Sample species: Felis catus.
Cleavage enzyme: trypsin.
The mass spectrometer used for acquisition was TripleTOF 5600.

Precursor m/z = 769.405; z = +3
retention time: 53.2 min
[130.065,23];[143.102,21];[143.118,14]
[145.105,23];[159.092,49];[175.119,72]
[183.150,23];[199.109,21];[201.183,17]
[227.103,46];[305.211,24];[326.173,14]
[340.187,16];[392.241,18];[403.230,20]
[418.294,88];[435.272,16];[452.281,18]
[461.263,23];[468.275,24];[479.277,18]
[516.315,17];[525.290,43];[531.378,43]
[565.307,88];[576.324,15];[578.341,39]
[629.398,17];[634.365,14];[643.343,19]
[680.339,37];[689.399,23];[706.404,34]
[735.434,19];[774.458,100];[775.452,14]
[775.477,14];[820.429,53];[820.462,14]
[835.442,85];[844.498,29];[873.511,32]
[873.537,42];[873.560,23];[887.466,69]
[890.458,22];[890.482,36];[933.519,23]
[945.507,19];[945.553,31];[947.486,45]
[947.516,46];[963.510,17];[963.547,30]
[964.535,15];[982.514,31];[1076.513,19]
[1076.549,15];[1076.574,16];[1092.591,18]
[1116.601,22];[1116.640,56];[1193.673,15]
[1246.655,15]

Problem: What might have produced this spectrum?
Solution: [iTRAQ8plex]-SSVQEFMTFTSQLIVER
Confidence: 0.99
Also possible: none in contention

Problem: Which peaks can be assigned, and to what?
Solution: b5 at 835.44, y1 at 175.12, b3 at 578.34, b4 at 706.40, b6 at 982.51, y8 at 945.55, y7 at 844.50, tag ion at 305.21, b2-H2O at 461.26, y3 at 403.23, y9 at 1092.59, b2 at 479.28, b1 at 392.24, y4 at 516.32, y5 at 629.40, y10 at 1193.67

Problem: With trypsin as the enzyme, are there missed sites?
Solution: The peptide contains none.

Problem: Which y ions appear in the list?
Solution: y1, y3, y4, y5, y7, y8, y9 and y10.

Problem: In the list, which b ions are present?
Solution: b1, b2, b3, b4, b5 and b6.

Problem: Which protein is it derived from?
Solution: YKT6 v-SNARE homolog (YKT6, A0ABI7XF10), residues 34 to 50.